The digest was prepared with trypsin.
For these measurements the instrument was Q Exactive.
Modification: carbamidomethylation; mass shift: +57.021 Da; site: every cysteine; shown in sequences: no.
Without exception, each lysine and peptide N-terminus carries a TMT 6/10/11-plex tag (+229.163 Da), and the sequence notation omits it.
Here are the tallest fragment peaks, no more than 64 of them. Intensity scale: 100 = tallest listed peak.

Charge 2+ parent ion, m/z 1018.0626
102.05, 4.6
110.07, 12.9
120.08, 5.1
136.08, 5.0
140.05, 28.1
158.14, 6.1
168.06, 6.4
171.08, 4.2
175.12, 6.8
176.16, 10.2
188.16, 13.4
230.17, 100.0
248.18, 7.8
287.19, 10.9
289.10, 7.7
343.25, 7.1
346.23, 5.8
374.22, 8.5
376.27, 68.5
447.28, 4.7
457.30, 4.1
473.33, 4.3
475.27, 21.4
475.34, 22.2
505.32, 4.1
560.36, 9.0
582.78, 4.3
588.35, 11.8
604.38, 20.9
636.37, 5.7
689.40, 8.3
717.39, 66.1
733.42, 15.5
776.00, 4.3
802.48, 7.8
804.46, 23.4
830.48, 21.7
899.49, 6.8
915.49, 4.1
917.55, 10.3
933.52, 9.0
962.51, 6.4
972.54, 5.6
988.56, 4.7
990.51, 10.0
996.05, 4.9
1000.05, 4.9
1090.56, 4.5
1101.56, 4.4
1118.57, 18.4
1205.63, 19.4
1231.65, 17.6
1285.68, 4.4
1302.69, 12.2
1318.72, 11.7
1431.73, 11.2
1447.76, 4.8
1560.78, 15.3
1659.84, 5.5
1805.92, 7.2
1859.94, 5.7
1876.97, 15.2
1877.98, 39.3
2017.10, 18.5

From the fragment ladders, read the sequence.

A precursor at m/z 1018.0626 with charge 2+ means a neutral mass of 2034.111 Da.

y ions in order from the C-terminus, measured from water plus a proton (19.018):
y1 376.27: +357.25 = K(+229.16)
y2 475.34: +99.07 = V
y3 604.38: +129.04 = E
y4 733.42: +129.04 = E
y5 804.46: +71.04 = A
y6 917.55: +113.09 = L/I
y8 1205.63: +288.08 = a gap (could be C(+57.02) + Q, in either order)
y9 1318.72: +113.09 = L/I
y10 1447.76: +129.04 = E
Delta (MH+ - last y): 587.36 = an unread stretch

Series: b; read from: N-terminus; start: a proton (1.007):
b1 287.19: +286.18 = G with the terminal +229.16
b2 374.22: +87.03 = S
b3 475.27: +101.05 = T
b4 588.35: +113.08 = L/I
b5 717.39: +129.04 = E
b6 830.48: +113.09 = L/I
b7 990.51: +160.03 = C(+57.02)
b8 1118.57: +128.06 = Q
b9 1231.65: +113.08 = L/I
b10 1302.69: +71.04 = A
b11 1431.73: +129.04 = E
b12 1560.78: +129.05 = E
b13 1659.84: +99.06 = V
MH+ - H2O - last b ion: 357.27 = K(+229.16)

Peptide match GSTLEICQLAEEVK; calc. mass 2034.107 Da. The ladders do not distinguish L from I.

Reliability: 99%
Matched peaks: {"376.27": "y1", "475.34": "y2", "604.38": "y3", "733.42": "y4", "804.46": "y5", "917.55": "y6", "1205.63": "y8", "1318.72": "y9", "1447.76": "y10", "287.19": "b1", "374.22": "b2", "475.27": "b3", "588.35": "b4", "717.39": "b5", "830.48": "b6", "990.51": "b7", "1118.57": "b8", "1231.65": "b9", "1302.69": "b10", "1431.73": "b11", "1560.78": "b12", "1659.84": "b13", "346.23": "a2", "447.28": "a3", "560.36": "a4", "689.40": "a5", "802.48": "a6", "962.51": "a7", "289.10": "int. CQ", "102.05": "E immonium", "230.17": "tag ion"}